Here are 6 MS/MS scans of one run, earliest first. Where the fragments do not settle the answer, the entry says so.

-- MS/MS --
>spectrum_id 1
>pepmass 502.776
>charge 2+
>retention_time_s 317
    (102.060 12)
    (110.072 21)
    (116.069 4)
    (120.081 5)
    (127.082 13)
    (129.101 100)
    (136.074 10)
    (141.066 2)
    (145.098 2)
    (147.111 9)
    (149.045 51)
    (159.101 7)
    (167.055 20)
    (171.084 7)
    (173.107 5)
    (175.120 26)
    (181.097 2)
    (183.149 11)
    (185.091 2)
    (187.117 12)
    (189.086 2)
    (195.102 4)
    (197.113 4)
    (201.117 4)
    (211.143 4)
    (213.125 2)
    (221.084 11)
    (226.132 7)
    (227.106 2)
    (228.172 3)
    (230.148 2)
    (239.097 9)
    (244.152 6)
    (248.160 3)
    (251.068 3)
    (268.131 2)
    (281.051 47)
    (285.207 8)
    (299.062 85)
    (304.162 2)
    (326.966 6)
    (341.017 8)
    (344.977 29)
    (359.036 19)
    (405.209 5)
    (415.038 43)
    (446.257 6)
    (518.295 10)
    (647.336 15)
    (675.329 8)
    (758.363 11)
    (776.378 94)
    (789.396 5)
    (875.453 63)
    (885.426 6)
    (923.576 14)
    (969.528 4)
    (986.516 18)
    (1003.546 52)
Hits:
* KVEELTER picked at isotope +1	99%
PTMs: none | Monoisotopic mass: 1002.5346 Da | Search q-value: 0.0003 | Precursor neutral mass: 1003.537 Da (M+1 peak) | Residues whose order the peaks leave open: none
Peaks accounted for: 776.378 (y6), 875.453 (y7), 1003.546 (precursor), 175.120 (y1), 647.336 (y5), 758.363 (y6-H2O), 518.295 (y4), 405.209 (y3), 211.143 (b2-NH3), 228.172 (b2), 304.162 (y2)

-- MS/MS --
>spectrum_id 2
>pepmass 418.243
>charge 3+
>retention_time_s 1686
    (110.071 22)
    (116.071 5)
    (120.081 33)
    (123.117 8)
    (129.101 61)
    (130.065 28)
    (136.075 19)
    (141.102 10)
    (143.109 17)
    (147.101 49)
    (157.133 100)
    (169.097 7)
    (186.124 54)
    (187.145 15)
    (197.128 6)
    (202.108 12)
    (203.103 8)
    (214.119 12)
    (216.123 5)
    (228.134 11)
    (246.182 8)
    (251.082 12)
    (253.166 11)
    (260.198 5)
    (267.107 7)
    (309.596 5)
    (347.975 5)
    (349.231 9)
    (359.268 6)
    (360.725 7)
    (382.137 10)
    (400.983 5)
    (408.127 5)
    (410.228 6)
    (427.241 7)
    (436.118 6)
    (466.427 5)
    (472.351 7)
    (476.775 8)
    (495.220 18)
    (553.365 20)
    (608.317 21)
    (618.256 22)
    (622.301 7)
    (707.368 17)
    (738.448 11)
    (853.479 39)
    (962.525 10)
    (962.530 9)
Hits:
* ALNVDEHLLVK picked at isotope +2	90%
PTMs: none | Monoisotopic mass: 1249.7030 Da | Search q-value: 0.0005 | Precursor neutral mass: 1251.707 Da (M+2 peak) | Residues whose order the peaks leave open: A1-N3, E6-H7, V10-K11
Peaks accounted for: 157.133 (a2), 129.101 (y1-H2O), 853.479 (y7), 110.071 (H immonium), 495.220 (internal DEHL), 738.448 (y6), 382.137 (internal DEH), 246.182 (y2), 476.775 (y8²⁺), 360.725 (y6-H2O²⁺), 427.241 (y7²⁺), 472.351 (y4), 359.268 (y3)

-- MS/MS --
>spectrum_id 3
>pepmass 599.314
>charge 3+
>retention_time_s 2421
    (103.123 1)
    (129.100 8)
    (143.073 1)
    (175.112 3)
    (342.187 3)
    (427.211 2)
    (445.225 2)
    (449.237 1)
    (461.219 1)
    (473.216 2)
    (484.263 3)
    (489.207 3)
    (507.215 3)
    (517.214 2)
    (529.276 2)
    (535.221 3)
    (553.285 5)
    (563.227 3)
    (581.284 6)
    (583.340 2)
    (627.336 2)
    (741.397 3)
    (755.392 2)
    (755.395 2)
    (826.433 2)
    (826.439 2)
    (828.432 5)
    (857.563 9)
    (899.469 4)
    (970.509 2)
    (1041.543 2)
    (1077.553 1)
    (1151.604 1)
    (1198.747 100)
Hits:
* PSLSEIQAAASSAVTAHR	90%
PTMs: none | Monoisotopic mass: 1794.9224 Da | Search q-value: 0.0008 | Precursor neutral mass: 1794.920 Da | Peptide ends: one end was not made by the enzyme | Residues whose order the peaks leave open: P1-I6, S12-V14, T15-R18
Peaks accounted for: 828.432 (y8), 899.469 (y9), 484.263 (y4), 741.397 (y7), 826.433 (b8), 970.509 (y10), 755.395 (b7), 1041.543 (y11), 627.336 (b6), 1151.604 (y12-H2O)

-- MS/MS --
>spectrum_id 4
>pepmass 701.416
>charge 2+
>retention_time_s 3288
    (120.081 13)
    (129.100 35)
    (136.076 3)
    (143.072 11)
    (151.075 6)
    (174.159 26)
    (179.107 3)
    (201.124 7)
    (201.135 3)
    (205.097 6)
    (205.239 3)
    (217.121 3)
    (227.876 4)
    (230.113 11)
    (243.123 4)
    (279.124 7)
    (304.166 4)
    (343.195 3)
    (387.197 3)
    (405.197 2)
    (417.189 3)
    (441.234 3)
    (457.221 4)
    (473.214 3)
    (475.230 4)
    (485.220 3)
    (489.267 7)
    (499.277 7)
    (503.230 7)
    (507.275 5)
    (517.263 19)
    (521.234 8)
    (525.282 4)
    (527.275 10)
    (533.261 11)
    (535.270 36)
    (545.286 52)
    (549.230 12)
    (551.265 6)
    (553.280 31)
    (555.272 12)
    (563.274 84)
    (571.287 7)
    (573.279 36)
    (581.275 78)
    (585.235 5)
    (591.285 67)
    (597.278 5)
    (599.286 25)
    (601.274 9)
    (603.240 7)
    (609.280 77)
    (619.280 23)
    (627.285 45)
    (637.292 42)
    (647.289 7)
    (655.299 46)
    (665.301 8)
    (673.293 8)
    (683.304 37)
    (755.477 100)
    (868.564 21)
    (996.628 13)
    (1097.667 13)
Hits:
* FGVTQIPTLVAVR picked at isotope +1	60%
Precursor neutral mass: 1400.817 Da (M+1 peak)
Peaks accounted for: 755.477 (y7), 868.564 (y8), 996.628 (y9), 1097.667 (y10), 120.081 (F immonium), 205.097 (b2), 304.166 (b3)

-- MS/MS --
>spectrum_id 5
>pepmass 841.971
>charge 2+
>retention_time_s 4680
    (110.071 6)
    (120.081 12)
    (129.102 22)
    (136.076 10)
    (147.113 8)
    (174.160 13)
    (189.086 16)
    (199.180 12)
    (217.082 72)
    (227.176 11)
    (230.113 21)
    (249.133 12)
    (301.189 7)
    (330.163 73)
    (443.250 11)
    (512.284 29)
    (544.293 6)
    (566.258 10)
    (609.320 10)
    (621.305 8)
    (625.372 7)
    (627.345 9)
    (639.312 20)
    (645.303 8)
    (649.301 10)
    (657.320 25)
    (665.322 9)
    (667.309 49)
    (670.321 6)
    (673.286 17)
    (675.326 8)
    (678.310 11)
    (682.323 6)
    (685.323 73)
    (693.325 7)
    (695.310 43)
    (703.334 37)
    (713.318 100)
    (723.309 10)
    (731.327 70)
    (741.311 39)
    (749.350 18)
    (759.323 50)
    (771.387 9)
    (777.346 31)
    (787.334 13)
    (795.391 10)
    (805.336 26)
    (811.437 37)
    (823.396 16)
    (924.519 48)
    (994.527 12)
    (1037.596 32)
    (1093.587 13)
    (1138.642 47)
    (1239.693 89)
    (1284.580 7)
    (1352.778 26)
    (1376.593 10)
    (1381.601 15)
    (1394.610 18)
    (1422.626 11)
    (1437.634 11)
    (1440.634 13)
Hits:
* SEILTTLIDALHEVK picked at isotope +1	99%
PTMs: none | Monoisotopic mass: 1680.9298 Da | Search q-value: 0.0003 | Precursor neutral mass: 1681.927 Da (M+1 peak) | Residues whose order the peaks leave open: S1-E2, D9-A10, H12-V14
Peaks accounted for: 1239.693 (y11), 330.163 (b3), 217.082 (b2), 924.519 (y8), 1138.642 (y10), 811.437 (y7), 1037.596 (y9), 512.284 (y4), 1352.778 (y12), 129.102 (y1-H2O), 189.086 (a2), 443.250 (b4), 627.345 (b6-H2O), 147.113 (y1), 625.372 (y5), 110.071 (H immonium), 544.293 (b5)

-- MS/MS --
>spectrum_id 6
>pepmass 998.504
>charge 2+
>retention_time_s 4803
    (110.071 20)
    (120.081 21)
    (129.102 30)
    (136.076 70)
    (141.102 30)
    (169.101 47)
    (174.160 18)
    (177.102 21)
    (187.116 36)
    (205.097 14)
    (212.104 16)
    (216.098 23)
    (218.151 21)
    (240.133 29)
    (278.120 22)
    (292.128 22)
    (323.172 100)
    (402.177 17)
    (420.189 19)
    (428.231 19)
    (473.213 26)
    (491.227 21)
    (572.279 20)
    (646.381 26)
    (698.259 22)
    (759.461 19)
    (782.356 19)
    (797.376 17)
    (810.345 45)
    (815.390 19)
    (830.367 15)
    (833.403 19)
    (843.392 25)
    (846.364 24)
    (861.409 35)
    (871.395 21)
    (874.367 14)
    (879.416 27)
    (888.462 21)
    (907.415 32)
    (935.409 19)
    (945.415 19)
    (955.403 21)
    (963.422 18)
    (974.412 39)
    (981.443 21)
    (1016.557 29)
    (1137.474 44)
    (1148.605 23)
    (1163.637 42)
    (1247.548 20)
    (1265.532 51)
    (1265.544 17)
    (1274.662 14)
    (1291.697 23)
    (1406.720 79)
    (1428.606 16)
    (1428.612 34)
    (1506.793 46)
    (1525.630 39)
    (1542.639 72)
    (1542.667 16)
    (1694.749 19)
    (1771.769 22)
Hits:
* GFNTAVDQFQELSDLLAK	99%
PTMs: none | Monoisotopic mass: 1994.9949 Da | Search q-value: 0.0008 | Precursor neutral mass: 1994.993 Da | Peptide ends: one end was not made by the enzyme | Residues whose order the peaks leave open: G1-F2, N3-T4, Q10-E11, S13-L16, A17-K18
Peaks accounted for: 1406.720 (y12), 1163.637 (y10), 129.102 (y1-H2O), 1016.557 (y9), 473.213 (b5-H2O), 646.381 (y6), 1291.697 (y11), 491.227 (b5), 218.151 (y2), 120.081 (F immonium), 177.102 (a2), 572.279 (b6-H2O), 759.461 (y7), 420.189 (b4), 963.422 (b9-NH3), 402.177 (b4-H2O), 1274.662 (y11-NH3), 205.097 (b2)

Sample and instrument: Peptides were generated by digestion with trypsin.